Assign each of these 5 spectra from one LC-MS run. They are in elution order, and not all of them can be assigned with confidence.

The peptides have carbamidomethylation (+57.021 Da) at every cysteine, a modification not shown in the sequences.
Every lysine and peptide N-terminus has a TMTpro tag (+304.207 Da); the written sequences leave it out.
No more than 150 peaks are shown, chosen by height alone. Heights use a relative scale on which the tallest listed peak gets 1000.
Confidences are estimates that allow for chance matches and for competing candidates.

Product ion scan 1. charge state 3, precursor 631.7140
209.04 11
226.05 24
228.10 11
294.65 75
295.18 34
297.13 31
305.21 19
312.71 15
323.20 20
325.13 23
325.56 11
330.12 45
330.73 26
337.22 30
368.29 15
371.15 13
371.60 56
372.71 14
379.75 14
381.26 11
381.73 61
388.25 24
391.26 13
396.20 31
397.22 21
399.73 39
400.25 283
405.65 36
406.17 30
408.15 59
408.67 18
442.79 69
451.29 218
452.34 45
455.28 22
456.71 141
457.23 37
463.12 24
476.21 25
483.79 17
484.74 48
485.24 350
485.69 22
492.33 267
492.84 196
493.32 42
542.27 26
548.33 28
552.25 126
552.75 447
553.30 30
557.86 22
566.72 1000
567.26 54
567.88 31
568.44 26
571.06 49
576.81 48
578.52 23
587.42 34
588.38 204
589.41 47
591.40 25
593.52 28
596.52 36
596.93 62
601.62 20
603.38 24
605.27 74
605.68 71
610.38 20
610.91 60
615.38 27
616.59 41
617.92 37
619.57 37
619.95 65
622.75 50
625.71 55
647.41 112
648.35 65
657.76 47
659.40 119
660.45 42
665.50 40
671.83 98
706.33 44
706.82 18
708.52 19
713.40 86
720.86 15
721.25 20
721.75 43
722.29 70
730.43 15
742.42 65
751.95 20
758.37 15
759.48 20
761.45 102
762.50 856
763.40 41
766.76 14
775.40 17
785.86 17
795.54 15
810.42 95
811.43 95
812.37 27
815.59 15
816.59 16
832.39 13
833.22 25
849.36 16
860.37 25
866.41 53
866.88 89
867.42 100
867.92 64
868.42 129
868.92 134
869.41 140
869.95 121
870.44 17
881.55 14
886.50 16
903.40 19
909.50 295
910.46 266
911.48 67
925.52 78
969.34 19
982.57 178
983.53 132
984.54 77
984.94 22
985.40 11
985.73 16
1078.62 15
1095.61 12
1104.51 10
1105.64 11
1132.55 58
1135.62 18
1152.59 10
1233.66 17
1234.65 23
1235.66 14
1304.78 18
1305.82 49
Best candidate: GSVVYVPAGVAHK via the M+1 peak (prob. 99%)
Mods: only the fixed ones | Formula: C75[13C]14H144N18[15N]4O22 | Cleavages seen: 7 of 12 | Neutral mass: 1892.120 Da (M+1 peak) | Order not shown by the fragments: G1-V3, P7-V10
Peak labels: 451.29 y1 +K, 588.38 y2 +H, 659.40 y3 +A, 492.33 y7++, 548.33 b3 +GSV, 647.41 b4 +V, 810.42 b5 +Y, 909.50 b6 +V, 455.28 b6++, 452.34 y1 M+1, 589.41 y2 M+1, 660.45 y3 M+1

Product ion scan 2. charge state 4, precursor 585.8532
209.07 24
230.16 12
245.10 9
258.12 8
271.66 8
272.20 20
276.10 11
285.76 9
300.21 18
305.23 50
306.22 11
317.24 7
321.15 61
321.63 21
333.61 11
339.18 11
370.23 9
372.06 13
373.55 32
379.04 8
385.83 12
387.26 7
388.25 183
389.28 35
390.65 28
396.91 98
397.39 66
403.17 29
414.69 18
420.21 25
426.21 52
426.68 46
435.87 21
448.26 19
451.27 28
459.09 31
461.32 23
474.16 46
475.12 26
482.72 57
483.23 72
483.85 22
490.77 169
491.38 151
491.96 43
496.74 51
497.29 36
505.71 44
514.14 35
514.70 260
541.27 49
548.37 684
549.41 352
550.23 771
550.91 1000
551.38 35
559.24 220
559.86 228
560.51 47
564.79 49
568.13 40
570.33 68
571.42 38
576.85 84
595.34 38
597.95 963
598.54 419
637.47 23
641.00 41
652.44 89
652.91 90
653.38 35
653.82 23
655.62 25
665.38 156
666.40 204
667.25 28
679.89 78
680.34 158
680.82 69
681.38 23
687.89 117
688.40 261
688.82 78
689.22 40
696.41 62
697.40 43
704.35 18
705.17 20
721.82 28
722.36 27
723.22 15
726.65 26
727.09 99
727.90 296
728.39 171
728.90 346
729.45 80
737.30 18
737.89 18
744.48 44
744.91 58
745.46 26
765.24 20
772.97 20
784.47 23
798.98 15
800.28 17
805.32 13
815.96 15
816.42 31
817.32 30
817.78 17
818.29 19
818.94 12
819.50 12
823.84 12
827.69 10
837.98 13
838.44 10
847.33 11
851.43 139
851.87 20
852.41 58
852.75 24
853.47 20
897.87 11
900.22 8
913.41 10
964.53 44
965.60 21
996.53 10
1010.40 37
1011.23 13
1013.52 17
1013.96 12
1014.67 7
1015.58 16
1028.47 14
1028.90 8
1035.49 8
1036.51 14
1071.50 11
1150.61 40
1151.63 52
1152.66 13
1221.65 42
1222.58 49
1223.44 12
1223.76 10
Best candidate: AFAAWIADAHKPK via the M+2 peak (prob. 99%)
Mods: only the fixed ones | Formula: C92[13C]21H175N21[15N]6O25 | Cleavages seen: 9 of 12 | Neutral mass: 2339.384 Da (M+2 peak) | Order not shown by the fragments: A1-A4
Peak labels: 451.27 y1 +K, 548.37 y2 +P, 559.86 y4++ +HK, 652.44 y6++ +DA, 688.40 y7++ +A, 744.48 y8++ +I, 665.38 b4, 851.43 b5 +W, 964.53 b6 +I, 1150.61 b8 +AD, 1221.65 b9 +A, 680.34 b10++ +H, 597.95 b11+++ +K, 490.77 y3++ or y8-H2O+++, 965.60 b6 M+1

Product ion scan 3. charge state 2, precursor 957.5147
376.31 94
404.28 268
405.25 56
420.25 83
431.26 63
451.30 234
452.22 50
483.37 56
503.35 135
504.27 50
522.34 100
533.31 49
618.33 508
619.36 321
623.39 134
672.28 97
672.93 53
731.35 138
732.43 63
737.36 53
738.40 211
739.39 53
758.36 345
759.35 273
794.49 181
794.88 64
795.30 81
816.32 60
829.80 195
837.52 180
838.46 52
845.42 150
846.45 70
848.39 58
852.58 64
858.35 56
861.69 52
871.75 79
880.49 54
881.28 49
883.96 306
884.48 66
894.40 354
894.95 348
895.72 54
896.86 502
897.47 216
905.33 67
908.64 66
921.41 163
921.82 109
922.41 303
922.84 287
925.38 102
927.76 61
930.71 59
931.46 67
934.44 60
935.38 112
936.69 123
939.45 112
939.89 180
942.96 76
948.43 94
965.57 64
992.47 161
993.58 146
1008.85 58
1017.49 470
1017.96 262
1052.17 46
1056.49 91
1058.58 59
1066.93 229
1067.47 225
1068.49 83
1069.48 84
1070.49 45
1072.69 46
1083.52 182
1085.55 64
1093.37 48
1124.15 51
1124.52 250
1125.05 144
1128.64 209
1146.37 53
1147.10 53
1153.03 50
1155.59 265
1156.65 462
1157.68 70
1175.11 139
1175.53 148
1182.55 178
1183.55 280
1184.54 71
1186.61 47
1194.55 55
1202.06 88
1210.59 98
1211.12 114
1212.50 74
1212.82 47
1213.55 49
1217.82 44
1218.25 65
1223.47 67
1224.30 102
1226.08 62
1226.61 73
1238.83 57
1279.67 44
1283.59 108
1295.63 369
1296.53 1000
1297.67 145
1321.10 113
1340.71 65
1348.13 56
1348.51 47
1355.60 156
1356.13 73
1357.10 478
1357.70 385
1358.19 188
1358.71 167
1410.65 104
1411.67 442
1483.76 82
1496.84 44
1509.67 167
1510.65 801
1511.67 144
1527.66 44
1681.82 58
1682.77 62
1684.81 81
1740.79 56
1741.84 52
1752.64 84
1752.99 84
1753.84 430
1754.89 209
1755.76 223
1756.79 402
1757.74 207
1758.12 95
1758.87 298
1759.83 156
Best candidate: VVDINFYPTEQAGR via the M+1 peak (prob. 35%); VVDIN[+0.9840]FYPTEQAGR (prob. 20%); none of these (prob. 45%)
Deamidation and a 13C precursor both add about 1 Da.
Neutral mass: 1913.015 Da (M+1 peak)
Peak labels under the best match: 431.26 y4, 758.36 y7 +PTE, 921.41 y8 +Y, 1068.49 y9 +F, 1182.55 y10 +N, 1295.63 y11 +I, 1410.65 y12 +D, 1509.67 y13 +V, 404.28 b1 +V, 503.35 b2 +V, 618.33 b3 +D, 731.35 b4 +I, 845.42 b5 +N, 992.47 b6 +F, 1155.59 b7 +Y, 1681.82 b12, 376.31 a1, 405.25 b1 M+1, 504.27 b2 M+1, 732.43 b4 M+1, 846.45 b5 M+1, 1682.77 b12 M+1

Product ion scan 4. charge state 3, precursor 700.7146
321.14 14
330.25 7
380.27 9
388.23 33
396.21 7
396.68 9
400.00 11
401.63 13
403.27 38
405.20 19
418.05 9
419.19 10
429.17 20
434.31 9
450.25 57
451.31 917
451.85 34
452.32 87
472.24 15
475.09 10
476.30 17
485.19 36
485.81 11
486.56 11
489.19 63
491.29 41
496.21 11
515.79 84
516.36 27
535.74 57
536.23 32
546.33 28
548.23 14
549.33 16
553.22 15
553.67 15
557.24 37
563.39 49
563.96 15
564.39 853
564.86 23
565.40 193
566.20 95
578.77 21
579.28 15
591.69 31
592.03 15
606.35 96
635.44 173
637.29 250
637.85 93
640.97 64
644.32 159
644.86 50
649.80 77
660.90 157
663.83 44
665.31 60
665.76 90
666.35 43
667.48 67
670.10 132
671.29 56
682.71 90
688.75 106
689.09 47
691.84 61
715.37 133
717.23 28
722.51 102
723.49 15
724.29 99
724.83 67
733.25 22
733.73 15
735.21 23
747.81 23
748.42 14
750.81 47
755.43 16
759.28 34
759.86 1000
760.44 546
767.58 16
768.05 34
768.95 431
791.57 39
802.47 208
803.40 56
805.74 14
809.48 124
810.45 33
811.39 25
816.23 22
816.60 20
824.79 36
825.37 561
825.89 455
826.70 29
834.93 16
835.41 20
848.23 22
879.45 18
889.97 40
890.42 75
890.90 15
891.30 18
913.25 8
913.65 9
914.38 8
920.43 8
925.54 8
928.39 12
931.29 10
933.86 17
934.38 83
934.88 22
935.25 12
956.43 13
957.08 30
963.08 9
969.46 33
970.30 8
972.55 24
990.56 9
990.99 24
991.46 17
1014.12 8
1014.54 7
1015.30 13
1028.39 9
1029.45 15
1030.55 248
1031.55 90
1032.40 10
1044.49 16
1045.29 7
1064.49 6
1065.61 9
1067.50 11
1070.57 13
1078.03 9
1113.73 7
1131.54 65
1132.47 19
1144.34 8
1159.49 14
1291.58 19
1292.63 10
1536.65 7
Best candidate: WDPVN[+0.9840]LTCSSALK (prob. 95%)
Mods: deamidation on N5 | Formula: C81[13C]14H152N18[15N]4O28S | Mass error: +0.1 ppm | Cleavages seen: 10 of 12 | Neutral mass: 2099.122 Da | Order not shown by the fragments: P3-V4, N5-L6
Peak labels: 451.31 y1 +K, 564.39 y2 +L, 635.44 y3 +A, 722.51 y4 +S, 809.48 y5 +S, 969.46 y6 +C, 485.19 y6++, 535.74 y7++ +T, 649.80 y9++ +N[+0.9840]L, 747.81 y11++ +PV, 491.29 b1 +W, 606.35 b2 +D, 802.47 b4 +PV, 1030.55 b6 +N[+0.9840]L, 515.79 b6++, 1131.54 b7 +T, 768.95 b11++, 825.37 b12++ +L, 791.57 y5-H2O, 637.29 b8-H2O++, 724.29 b10-H2O++, 759.86 b11-H2O++, 723.49 y4 M+1, 803.40 b4 M+1, 810.45 y5 M+1, 970.30 y6 M+1, 1031.55 b6 M+1, 1132.47 b7 M+1

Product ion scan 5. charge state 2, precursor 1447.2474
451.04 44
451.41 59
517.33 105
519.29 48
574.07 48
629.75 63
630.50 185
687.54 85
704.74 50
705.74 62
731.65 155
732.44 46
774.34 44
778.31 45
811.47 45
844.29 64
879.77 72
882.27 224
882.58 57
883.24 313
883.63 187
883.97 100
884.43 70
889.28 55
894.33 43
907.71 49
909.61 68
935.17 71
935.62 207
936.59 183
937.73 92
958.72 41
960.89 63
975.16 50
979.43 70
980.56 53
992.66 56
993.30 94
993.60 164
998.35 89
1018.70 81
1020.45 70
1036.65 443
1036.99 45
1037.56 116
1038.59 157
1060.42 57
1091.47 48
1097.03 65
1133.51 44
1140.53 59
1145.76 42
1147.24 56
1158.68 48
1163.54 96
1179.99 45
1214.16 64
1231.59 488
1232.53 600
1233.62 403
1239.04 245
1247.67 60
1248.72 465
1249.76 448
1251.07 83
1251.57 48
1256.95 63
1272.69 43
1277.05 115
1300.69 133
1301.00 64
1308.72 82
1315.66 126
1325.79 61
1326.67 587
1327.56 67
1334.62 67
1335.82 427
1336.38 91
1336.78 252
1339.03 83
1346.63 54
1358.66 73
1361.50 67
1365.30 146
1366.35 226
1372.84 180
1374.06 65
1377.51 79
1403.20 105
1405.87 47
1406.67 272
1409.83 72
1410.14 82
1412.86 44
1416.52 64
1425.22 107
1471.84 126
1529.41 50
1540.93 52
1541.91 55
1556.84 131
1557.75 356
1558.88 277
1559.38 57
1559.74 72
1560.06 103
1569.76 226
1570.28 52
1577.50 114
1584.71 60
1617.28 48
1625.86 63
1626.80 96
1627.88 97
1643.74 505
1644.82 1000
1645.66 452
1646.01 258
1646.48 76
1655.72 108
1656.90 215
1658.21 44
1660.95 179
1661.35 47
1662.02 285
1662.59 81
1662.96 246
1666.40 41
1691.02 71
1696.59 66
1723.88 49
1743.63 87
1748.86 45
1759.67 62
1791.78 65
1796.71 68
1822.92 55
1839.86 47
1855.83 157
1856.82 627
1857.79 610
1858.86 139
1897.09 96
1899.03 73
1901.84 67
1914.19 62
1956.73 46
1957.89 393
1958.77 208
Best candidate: VLLTGFTPDSPLDSFDAFVDFAGR via the M+2 peak (prob. 90%)
Mods: only the fixed ones | Formula: C128[13C]7H200N28[15N]2O40 | Cleavages seen: 11 of 23 | Neutral mass: 2892.480 Da (M+2 peak) | Order not shown by the fragments: V1-L2, G5-F6, P8-D9, P11-L12, S14-D16, F18-R24
Peak labels: 811.47 y7, 882.58 y8 +A, 1231.59 y11 +SFD, 1346.63 y12 +D, 1556.84 y14 +PL, 1643.74 y15 +S, 1855.83 y17 +PD, 517.33 b2 +VL, 630.50 b3 +L, 731.65 b4 +T, 935.62 b6 +GF, 1036.65 b7 +T, 1248.72 b9 +PD, 1335.82 b10 +S, 1660.95 b13 +PLD, 1625.86 y15-H2O, 1018.70 b7-H2O, 1249.76 b9 M+1

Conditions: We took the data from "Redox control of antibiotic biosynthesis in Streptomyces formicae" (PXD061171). Derived from Streptomyces formicae. Experimental condition: material: whole-cell biomass; medium: SFM agar; time: 5 days growth. Digestion was done with trypsin. Data were collected with CID fragmentation on Orbitrap Eclipse. Fragments were measured at unit resolution, so match them within 0.5 m/z.